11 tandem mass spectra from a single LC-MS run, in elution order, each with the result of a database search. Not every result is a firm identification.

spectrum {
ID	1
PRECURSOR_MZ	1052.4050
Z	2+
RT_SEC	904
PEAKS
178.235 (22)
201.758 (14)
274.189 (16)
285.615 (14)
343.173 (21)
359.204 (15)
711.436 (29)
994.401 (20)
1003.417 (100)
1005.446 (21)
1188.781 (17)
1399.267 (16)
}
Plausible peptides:
1) RADS(+79.97)ESEEDEQESEEVR	30%
2) RADSES(+79.97)EEDEQESEEVR	25%
Peak annotations (top candidate): 274.189 (y2), 343.173 (b3), 1003.417 (p-H3PO4 2+), 1005.446 (y8)

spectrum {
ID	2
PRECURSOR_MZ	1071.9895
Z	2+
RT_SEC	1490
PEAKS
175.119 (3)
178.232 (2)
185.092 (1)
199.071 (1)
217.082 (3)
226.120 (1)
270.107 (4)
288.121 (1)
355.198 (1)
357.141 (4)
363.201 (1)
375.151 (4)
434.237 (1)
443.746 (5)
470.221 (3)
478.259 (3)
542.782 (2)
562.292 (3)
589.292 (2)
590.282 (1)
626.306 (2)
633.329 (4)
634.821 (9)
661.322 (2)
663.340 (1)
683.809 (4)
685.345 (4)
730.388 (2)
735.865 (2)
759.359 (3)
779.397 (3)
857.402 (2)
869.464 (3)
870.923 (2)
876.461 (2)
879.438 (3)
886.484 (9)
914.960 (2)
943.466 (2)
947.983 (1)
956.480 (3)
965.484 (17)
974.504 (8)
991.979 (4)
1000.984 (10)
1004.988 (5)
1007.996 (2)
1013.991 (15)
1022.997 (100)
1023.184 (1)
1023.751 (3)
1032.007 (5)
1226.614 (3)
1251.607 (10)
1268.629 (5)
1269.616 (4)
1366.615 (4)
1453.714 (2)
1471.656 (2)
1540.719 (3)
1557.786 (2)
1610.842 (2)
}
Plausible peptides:
1) DTASLSTTPSES(+79.97)PRAQATSR	90%
2) DTASLSTTPS(+79.97)ESPRAQATSR	5%
Protein's organism: Mus musculus
Peak annotations (top candidate): 175.119 (y1), 185.092 (internal PS), 199.071 (b2-H2O), 217.082 (b2), 270.107 (b3-H2O), 288.121 (b3), 357.141 (b4-H2O), 363.201 (y3), 375.151 (b4), 434.237 (y4), 470.221 (b5-H2O), 542.782 (y10-H3PO4 2+), 562.292 (y5), 633.329 (y6), 634.821 (y12-H3PO4 2+), 683.809 (y12 2+), 685.345 (y13-H3PO4 2+), 735.865 (y14-H3PO4 2+), 759.359 (b8-H2O), 869.464 (y8-NH3), 879.438 (y17-H3PO4 2+), 886.484 (y8), 914.960 (y18-H3PO4 2+), 965.484 (y19-H3PO4 2+), 1022.997 (p-H3PO4 2+), 1268.629 (y12-H3PO4), 1366.615 (y12)

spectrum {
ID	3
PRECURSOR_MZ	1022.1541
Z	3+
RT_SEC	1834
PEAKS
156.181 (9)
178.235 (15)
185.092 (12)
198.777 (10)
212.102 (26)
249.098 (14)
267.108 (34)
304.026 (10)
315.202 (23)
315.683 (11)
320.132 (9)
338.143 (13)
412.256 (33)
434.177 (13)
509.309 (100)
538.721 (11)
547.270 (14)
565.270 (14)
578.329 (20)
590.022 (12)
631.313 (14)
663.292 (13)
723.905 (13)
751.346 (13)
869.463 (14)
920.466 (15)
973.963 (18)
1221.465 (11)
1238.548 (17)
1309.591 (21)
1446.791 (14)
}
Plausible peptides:
1) EHANIDAQSGSQAPNPSTTISPGKS(+79.97)PPPAK	65%
2) EHANIDAQSGSQAPNPSTTIS(+79.97)PGKSPPPAK	15%
Peak annotations (top candidate): 185.092 (internal PS), 212.102 (internal PN), 249.098 (b2-H2O), 267.108 (b2), 315.202 (y3), 320.132 (b3-H2O), 338.143 (b3), 412.256 (y4), 434.177 (b4-H2O), 509.309 (y5), 547.270 (b5-H2O), 565.270 (b5), 578.329 (y6-H3PO4), 723.905 (y15-H3PO4 2+), 751.346 (b7), 1238.548 (b12), 1309.591 (b13), 1446.791 (y15-H3PO4)

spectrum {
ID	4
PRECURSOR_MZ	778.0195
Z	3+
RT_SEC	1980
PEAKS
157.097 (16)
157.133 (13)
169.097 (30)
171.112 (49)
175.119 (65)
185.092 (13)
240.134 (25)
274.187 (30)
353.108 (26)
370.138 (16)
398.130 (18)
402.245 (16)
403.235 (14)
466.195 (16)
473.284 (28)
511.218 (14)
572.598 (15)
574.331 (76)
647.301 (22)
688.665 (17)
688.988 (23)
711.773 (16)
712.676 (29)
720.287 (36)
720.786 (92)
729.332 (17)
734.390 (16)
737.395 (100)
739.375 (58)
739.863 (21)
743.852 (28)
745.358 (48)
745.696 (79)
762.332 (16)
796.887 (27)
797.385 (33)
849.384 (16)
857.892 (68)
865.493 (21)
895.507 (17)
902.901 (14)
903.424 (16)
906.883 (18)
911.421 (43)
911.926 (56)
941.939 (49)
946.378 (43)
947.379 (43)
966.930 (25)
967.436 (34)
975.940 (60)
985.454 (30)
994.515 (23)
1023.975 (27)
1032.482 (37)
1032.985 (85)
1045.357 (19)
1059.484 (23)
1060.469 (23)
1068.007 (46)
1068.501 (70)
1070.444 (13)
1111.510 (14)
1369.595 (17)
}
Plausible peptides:
1) VALENDDRS(+79.97)EEEKYTAVQR	98%
Protein's organism: Mus musculus
Peak annotations: 171.112 (b2), 175.119 (y1), 402.245 (y3), 473.284 (y4), 574.331 (y5), 737.395 (y6), 739.375 (y12-H3PO4 2+), 745.358 (p-H3PO4 3+), 745.696 (p-H3PO4 3+ iso1), 796.887 (y13-H3PO4 2+), 797.385 (y13-H3PO4 2+ iso1), 865.493 (y7), 911.421 (y15-H3PO4 2+), 911.926 (y15-H3PO4 2+ iso1), 975.940 (y16-H3PO4 2+), 1032.482 (y17-H3PO4 2+), 1032.985 (y17-H3PO4 2+ iso1), 1068.007 (y18-H3PO4 2+), 1068.501 (y18-H3PO4 2+ iso1), 1111.510 (b10-H3PO4), 1369.595 (b12-H3PO4)

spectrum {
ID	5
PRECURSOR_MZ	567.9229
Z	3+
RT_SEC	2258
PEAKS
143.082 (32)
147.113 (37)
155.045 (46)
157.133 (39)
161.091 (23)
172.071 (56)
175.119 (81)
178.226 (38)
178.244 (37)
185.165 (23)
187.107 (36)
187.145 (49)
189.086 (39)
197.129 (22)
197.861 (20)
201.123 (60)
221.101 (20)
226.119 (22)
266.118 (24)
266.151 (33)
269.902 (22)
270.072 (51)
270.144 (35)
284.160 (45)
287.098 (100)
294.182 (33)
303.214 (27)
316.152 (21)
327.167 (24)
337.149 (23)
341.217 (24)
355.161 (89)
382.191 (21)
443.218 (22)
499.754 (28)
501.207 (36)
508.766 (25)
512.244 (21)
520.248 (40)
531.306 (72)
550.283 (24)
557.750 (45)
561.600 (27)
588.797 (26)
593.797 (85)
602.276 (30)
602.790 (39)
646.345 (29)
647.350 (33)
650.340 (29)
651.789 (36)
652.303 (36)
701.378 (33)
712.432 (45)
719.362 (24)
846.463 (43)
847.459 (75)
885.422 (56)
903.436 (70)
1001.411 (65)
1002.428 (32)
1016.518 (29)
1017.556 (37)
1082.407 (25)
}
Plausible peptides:
1) GNDLSTISDTS(+79.97)PMKR	80%
2) GNDLSTISDT(+79.97)SPMKR	15%
Protein's organism: Mus musculus
Peak annotations (top candidate): 155.045 (b2-NH3), 172.071 (b2), 175.119 (y1), 270.072 (b3-NH3), 287.098 (b3), 303.214 (y2), 316.152 (internal DLS), 501.207 (y8 2+), 508.766 (y9-H3PO4 2+), 531.306 (y4), 557.750 (y9 2+), 651.789 (y11 2+), 701.378 (y6-H3PO4), 903.436 (y8-H3PO4), 1001.411 (y8), 1016.518 (y9-H3PO4)

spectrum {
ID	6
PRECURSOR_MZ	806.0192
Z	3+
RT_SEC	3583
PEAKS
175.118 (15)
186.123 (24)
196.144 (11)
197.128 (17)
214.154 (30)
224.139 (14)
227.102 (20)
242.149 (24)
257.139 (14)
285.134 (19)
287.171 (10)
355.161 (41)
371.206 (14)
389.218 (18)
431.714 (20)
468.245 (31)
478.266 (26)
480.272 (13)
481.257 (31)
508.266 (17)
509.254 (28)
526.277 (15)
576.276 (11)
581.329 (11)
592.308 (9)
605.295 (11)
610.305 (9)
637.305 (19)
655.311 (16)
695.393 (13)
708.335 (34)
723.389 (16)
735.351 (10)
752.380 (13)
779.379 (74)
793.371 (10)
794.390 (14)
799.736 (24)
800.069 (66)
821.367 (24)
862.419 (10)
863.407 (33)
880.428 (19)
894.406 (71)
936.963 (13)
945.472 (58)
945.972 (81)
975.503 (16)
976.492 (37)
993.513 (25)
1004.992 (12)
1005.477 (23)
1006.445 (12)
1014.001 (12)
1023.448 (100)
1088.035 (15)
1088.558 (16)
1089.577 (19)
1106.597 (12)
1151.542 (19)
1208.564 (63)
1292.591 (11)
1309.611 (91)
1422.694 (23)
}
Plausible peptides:
1) YT(+79.97)PTS(+79.97)QLRTQEDAKEWFR	50%
2) YT(+79.97)PT(+79.97)SQLRTQEDAKEWFR	30%
3) YTPT(+79.97)S(+79.97)QLRTQEDAKEWFR	5%
Protein's organism: Mus musculus
Peak annotations (top candidate): 175.118 (y1), 508.266 (y3), 637.305 (y4), 655.311 (y10 2+), 1208.564 (y9), 1292.591 (y10-NH3), 1309.611 (y10)
Probably co-isolated: QLFHPEQLITGKEDAANNYAR [z=3] - 242.149 (b2), 389.218 (b3), 526.277 (b4), 708.335 (y6), 779.379 (y7), 880.428 (b7), 894.406 (y8), 993.513 (b8), 1023.448 (y9), 1106.597 (b9), 1151.542 (y10), 1422.694 (y13)

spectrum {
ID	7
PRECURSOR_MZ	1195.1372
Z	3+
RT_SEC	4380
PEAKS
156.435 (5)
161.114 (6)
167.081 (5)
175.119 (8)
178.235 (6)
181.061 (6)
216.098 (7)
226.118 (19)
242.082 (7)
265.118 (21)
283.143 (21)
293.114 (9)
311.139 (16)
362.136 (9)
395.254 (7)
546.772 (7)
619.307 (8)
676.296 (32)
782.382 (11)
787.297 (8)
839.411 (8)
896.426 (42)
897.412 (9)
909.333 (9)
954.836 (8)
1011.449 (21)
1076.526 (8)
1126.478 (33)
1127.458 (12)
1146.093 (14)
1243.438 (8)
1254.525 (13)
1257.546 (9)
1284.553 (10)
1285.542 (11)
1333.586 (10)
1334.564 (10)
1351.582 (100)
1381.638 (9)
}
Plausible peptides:
1) FYYS(+79.97)EEDHGDGC(+57.02)SYTDLLPQDDGGGGGYSSVR	35%
2) FYYSEEDHGDGC(+57.02)S(+79.97)YTDLLPQDDGGGGGYSSVR	30%
3) FYYSEEDHGDGC(+57.02)SYT(+79.97)DLLPQDDGGGGGYSSVR	15%
Peak annotations (top candidate): 175.119 (y1), 226.118 (internal PQ), 265.118 (internal YT), 283.143 (a2), 311.139 (b2), 676.296 (y14 2+), 782.382 (y8), 839.411 (y9), 896.426 (y10), 897.412 (y18 2+), 954.836 (b16-H3PO4 2+), 1011.449 (y11), 1126.478 (y12), 1254.525 (y13), 1285.542 (y25 2+), 1333.586 (y14-H2O), 1334.564 (y14-NH3), 1351.582 (y14)

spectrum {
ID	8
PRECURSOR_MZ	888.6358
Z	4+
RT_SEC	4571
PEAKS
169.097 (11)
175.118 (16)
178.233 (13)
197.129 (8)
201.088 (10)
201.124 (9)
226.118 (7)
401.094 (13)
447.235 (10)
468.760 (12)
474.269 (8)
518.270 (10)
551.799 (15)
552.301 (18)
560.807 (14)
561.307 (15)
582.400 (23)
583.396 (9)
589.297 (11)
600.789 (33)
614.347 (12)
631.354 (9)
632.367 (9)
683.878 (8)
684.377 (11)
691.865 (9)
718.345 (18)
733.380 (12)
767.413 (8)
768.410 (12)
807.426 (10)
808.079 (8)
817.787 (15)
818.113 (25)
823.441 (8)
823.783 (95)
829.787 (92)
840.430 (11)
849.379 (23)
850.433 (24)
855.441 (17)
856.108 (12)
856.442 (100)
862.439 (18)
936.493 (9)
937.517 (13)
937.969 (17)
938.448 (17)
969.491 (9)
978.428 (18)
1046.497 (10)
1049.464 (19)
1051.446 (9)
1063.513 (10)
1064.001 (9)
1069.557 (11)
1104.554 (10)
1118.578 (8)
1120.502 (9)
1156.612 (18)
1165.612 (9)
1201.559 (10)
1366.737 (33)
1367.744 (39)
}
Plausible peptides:
1) KLGGLLPAGGENGPEATDVS(+79.97)DEDEAAEMEDEAVR	55%
2) KLGGLLPAGGENGPEAT(+79.97)DVSDEDEAAEMEDEAVR	35%
Protein's organism: Mus musculus
Peak annotations (top candidate): 175.118 (y1), 474.269 (y4), 582.400 (b6), 589.297 (y5), 631.354 (b14 2+), 718.345 (y6), 849.379 (y7), 978.428 (y8), 1049.464 (y9), 1120.502 (y10)

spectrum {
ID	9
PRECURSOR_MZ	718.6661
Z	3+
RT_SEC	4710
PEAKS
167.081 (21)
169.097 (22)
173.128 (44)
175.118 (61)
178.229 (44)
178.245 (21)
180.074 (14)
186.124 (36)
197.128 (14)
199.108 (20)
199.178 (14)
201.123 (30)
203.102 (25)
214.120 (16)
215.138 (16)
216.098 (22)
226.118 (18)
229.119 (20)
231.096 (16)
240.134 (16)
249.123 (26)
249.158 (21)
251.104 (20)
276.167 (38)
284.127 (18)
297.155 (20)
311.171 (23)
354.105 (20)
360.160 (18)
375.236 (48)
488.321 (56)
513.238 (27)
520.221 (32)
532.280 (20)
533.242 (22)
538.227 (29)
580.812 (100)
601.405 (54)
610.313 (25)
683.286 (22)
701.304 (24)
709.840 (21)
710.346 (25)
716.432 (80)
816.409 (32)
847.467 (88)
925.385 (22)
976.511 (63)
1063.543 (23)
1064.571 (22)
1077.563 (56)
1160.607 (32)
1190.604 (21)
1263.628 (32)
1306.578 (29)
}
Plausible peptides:
1) QSLNSPS(+79.97)PGETEMDLLVTR	80%
2) QSLNS(+79.97)PSPGETEMDLLVTR	20%
Peak annotations (top candidate): 175.118 (y1), 216.098 (b2), 276.167 (y2), 284.127 (internal PGE), 311.171 (b3-H2O), 360.160 (internal MDL), 375.236 (y3), 488.321 (y4), 601.405 (y5), 716.432 (y6), 847.467 (y7), 976.511 (y8), 1077.563 (y9), 1263.628 (y11)

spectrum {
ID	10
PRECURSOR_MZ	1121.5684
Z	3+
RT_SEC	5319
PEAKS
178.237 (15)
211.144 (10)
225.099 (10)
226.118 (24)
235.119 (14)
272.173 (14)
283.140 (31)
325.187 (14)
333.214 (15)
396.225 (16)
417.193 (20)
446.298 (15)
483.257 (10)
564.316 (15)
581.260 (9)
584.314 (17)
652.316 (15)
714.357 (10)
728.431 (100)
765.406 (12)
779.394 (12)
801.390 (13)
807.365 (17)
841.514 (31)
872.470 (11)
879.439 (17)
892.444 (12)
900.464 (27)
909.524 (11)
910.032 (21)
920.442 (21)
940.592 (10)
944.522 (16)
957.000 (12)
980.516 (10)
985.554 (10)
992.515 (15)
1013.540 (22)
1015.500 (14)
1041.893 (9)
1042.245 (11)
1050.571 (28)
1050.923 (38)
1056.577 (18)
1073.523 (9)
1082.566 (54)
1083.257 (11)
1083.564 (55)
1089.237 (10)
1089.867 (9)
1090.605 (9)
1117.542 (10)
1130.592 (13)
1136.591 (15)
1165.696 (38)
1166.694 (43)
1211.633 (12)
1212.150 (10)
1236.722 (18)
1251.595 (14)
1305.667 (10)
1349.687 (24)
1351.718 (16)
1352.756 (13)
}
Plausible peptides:
1) MERPSISVIS(+79.97)PTS(+79.97)PGALKDAPQVLPGQLSVK	75%
2) MERPSISVIS(+79.97)PT(+79.97)SPGALKDAPQVLPGQLSVK	10%
Protein's organism: Mus musculus
Peak annotations (top candidate): 226.118 (internal PGA), 283.140 (internal PGQ), 325.187 (internal PQV), 333.214 (y3), 396.225 (internal APQV), 417.193 (b3), 446.298 (y4), 483.257 (internal PGQLS), 714.357 (b6), 728.431 (y7), 801.390 (b7), 841.514 (y8), 872.470 (a8), 900.464 (b8), 909.524 (y18 2+), 910.032 (y18 2+ iso1), 940.592 (y9), 985.554 (a9), 1013.540 (b9), 1082.566 (b10-H3PO4), 1083.564 (y21-NH3 2+), 1165.696 (y11), 1166.694 (y11 iso1), 1236.722 (y12)

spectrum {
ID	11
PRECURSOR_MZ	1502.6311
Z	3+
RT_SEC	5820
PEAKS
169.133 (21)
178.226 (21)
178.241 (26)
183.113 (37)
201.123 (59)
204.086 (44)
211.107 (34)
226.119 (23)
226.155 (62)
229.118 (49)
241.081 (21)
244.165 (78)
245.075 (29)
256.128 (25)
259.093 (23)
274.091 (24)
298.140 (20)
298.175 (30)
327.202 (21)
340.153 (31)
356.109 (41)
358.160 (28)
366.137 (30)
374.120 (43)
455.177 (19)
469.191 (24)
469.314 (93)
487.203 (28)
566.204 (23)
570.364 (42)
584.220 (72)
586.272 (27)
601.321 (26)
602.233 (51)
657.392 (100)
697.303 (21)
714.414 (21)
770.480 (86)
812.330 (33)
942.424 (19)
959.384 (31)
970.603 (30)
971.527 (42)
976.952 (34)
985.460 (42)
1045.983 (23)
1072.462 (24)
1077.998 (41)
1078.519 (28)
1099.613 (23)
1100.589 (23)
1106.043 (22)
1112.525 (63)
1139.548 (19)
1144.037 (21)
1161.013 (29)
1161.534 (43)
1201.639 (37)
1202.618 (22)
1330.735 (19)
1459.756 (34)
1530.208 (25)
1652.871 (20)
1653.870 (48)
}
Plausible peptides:
1) EVEEDLDELYDSLEMYNPS(+79.97)DSGPEMEET(+79.97)ESILSTPKPK	40%
2) EVEEDLDELYDSLEMYNPSDS(+79.97)GPEMEET(+79.97)ESILSTPKPK	25%
3) EVEEDLDELYDSLEMYNPS(+79.97)DSGPEMEETES(+79.97)ILSTPKPK	5%
4) EVEEDLDELYDSLEMYNPS(+79.97)DS(+79.97)GPEMEETESILSTPKPK	5%
Peak annotations (top candidate): 201.123 (a2), 211.107 (b2-H2O), 226.155 (y2-H2O), 229.118 (b2), 241.081 (internal EE-H2O), 244.165 (y2), 245.075 (internal ED), 259.093 (internal EE), 327.202 (internal TPK), 340.153 (b3-H2O), 356.109 (internal EED-H2O), 358.160 (b3), 374.120 (internal EED), 469.191 (b4-H2O), 469.314 (y4), 487.203 (b4), 570.364 (y5), 584.220 (b5-H2O), 602.233 (b5), 657.392 (y6), 697.303 (b6-H2O), 770.480 (y7), 812.330 (b7-H2O), 959.384 (b8), 970.603 (y9), 976.952 (y17 2+), 1072.462 (b9), 1077.998 (y19 2+), 1161.013 (y21-H3PO4 2+)

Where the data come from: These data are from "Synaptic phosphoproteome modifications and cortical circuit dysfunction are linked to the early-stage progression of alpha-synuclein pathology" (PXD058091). Sampled organism(s): Mus musculus. Recorded for this sample: strain: C57; material: sensorimotor cortex homogenate; treatment: alpha-synuclein preformed fibrils; time: 3 months post-injection; extract: phosphopeptide enrichment (PolyMAC). Proteins were digested with trypsin. Tandem mass spectra were obtained on Orbitrap Fusion Lumos by means of HCD fragmentation.